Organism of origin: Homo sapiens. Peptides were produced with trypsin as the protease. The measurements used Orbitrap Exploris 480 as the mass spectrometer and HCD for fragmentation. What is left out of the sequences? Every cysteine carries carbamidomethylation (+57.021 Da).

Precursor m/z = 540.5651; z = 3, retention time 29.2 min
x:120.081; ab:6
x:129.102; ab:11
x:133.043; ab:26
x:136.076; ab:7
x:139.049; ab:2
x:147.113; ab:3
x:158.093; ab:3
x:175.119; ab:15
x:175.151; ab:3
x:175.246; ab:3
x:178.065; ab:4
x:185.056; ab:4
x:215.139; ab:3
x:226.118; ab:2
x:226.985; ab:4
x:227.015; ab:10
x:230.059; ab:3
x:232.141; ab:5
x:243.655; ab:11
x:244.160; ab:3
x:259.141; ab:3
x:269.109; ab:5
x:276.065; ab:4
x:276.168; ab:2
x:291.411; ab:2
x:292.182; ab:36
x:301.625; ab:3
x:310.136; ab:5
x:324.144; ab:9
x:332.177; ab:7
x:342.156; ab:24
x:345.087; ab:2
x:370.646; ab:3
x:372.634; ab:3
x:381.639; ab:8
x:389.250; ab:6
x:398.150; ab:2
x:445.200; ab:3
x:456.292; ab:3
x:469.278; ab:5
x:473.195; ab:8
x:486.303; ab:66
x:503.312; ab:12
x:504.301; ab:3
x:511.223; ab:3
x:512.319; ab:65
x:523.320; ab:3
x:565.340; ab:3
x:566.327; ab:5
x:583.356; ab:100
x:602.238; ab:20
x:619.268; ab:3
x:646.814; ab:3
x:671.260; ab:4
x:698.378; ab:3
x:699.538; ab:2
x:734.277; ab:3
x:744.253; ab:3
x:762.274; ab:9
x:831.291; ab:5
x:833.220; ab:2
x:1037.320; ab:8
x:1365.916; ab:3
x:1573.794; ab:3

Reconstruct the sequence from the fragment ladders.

Precursor neutral mass is 1618.673 Da (m/z 540.5651, charge state 3+).

y series, reading in from the C-terminus, initial value water plus a proton (19.018):
y1 175.119: +156.101 = R
y2 276.168: +101.049 = T
y3 389.250: +113.082 = L/I
y4 486.303: +97.053 = P
y5 583.356: +97.053 = P
y6 698.378: +115.022 = D
Beyond the last y ion, up to the whole peptide (MH+): 921.30 = residues not identified by this step

Stepping through the b ions from the N-terminus, beginning from a proton (1.007):
b(n) 342.156: +341.149 = residues not identified by this step
b(n) 473.195: +131.039 = M
b(n) 602.238: +129.043 = E
b(n) 762.274: +160.036 = C(+57.02)
b(n) 1037.320: +275.046 = a gap that fits C(+57.02) + D (order open)

b 762.274 plus y 698.378 differs from the neutral mass plus two protons by 160.04 = C(+57.02)

Together the steps give (341.149 Da)MECCDPPLTR, with each open stretch written as its mass. Mass does not tell L from I, so L stands for either.

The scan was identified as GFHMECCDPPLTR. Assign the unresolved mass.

- GFH: calculated 341.149, observed 341.149
Calculated mass 1618.669 Da; observed 1618.673 Da.

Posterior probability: 0.99
Matched peaks: y1 = 175.12; y2 = 276.17; y3 = 389.25; y4 = 486.30; y4^2 = 243.66; y5 = 583.36; y5^2 = 292.18; y6 = 698.38; b3 = 342.16; b4 = 473.20; b5 = 602.24; b5^2 = 301.63; b6 = 762.27; b6^2 = 381.64; b8 = 1037.32; y1-NH3 = 158.09; y2-NH3 = 259.14; y4-NH3 = 469.28; y5-H2O = 565.34; y5-NH3 = 566.33; b3-H2O = 324.14; b6-H2O = 744.25; b6-H2O^2 = 372.63; a4 = 445.20; a6 = 734.28; int(LT) = 215.14; int(HM) = 269.11; int(CD) = 276.07; int(HME) = 398.15; F immonium = 120.08; C(cam) immonium = 133.04